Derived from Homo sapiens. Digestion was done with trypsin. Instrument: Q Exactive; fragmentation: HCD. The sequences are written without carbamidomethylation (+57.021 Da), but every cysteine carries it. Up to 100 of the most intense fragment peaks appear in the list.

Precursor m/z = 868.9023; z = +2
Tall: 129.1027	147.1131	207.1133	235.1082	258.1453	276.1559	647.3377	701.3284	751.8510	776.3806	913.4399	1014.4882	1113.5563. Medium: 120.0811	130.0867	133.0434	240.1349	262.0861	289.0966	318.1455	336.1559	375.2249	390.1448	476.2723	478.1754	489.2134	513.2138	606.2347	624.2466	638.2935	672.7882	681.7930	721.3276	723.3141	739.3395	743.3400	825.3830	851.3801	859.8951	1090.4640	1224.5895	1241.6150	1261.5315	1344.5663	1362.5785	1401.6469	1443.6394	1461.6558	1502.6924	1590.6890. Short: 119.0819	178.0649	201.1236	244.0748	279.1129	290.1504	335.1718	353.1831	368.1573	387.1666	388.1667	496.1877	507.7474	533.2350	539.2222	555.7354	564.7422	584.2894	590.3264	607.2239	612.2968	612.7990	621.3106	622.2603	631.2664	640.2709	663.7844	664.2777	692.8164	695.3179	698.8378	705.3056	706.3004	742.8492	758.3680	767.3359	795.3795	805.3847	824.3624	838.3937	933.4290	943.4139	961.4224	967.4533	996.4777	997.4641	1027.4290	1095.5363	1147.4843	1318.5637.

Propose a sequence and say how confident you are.
1. SFTCQVTHEGNTVEK, probability 99%

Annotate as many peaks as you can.
imm(F) at 120.0811, y1-H2O at 129.1027, y1-NH3 at 130.0867, imm(C(cam)) at 133.0434, y1 at 147.1131, VT internal at 201.1236, a2 at 207.1133, b2 at 235.1082, TC-H2O internal at 244.0748, y2-H2O at 258.1453, TC internal at 262.0861, y2 at 276.1559, CQ internal at 289.0966, b3-H2O at 318.1455, b3 at 336.1559, THE internal at 368.1573, y3 at 375.2249, CQV internal at 388.1667, TCQ internal at 390.1448, y4 at 476.2723, b4-H2O at 478.1754, TCQV internal at 489.2134, b4 at 496.1877, y9++ at 507.7474, b5-H2O at 606.2347, b5-NH3 at 607.2239, y11-NH3++ at 612.7990, y11++ at 621.3106, b11-H2O++ at 622.2603, b5 at 624.2466, b11++ at 631.2664, y6 at 647.3377, b12-H2O++ at 672.7882, b12++ at 681.7930, y12-NH3++ at 692.8164, a6 at 695.3179, y12++ at 701.3284, b6-H2O at 705.3056, b6 at 723.3141, y13-H2O++ at 742.8492, y13-NH3++ at 743.3400, y13++ at 751.8510, y7-H2O at 758.3680, y7 at 776.3806, b7 at 824.3624, y14++ at 825.3830, prec-H2O++ at 859.8951, y8 at 913.4399, a8 at 933.4290, b8-H2O at 943.4139, b8 at 961.4224, y9-H2O at 996.4777, y9-NH3 at 997.4641, y9 at 1014.4882, b9 at 1090.4640, y10-H2O at 1095.5363, y10 at 1113.5563, b10 at 1147.4843, y11-NH3 at 1224.5895, y11 at 1241.6150, b11 at 1261.5315, b12-H2O at 1344.5663, b12 at 1362.5785, y12 at 1401.6469, b13-H2O at 1443.6394, b13 at 1461.6558, y13 at 1502.6924, b14 at 1590.6890

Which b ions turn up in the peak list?
b2, b3, b4, b5, b6, b7, b8, b9, b10, b11, b12, b13 and b14.

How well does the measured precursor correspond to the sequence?
By calculation the m/z is 868.8991, which means an error of +3.7 ppm.

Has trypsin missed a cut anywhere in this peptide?
No missed cleavages.

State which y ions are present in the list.
y1, y2, y3, y4, y6, y7, y8, y9, y10, y11, y12, y13 and y14.